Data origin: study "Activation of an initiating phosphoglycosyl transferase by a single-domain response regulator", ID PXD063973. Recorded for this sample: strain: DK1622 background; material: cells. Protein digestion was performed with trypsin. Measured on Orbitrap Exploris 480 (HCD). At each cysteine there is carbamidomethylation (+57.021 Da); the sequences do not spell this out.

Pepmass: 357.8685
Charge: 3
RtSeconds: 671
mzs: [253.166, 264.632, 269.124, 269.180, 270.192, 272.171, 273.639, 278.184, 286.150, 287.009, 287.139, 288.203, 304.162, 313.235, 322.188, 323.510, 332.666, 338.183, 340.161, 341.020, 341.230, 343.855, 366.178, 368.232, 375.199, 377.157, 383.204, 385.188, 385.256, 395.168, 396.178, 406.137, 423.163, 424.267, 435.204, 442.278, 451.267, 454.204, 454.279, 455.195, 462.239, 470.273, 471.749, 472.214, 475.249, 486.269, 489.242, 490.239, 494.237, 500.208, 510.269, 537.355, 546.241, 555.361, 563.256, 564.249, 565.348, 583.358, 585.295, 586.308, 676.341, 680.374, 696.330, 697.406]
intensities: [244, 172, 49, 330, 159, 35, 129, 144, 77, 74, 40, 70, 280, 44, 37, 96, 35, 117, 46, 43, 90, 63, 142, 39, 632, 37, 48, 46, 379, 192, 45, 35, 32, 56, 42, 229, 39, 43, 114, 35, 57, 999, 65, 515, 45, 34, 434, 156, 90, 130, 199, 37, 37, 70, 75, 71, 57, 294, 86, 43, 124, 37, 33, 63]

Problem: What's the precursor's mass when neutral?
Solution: 1070.584 Da, from (m/z − 1.00728) × 3.

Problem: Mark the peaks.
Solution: {"304.16": "y2+", "375.20": "y3+", "489.24": "y4+", "270.19": "b2+", "341.23": "b3+", "470.27": "b4+", "583.36": "b5+", "697.41": "b6+", "286.15": "y2-H2O+", "287.14": "y2-NH3+", "472.21": "y4-NH3+", "585.30": "y5-NH3+", "253.17": "b2-NH3+", "565.35": "b5-H2O+", "680.37": "b6-NH3+", "313.24": "a3+", "442.28": "a4+", "555.36": "a5+"}

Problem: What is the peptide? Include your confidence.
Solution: LRAELNAER 99%

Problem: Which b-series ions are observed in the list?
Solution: b2, b3, b4, b5 and b6.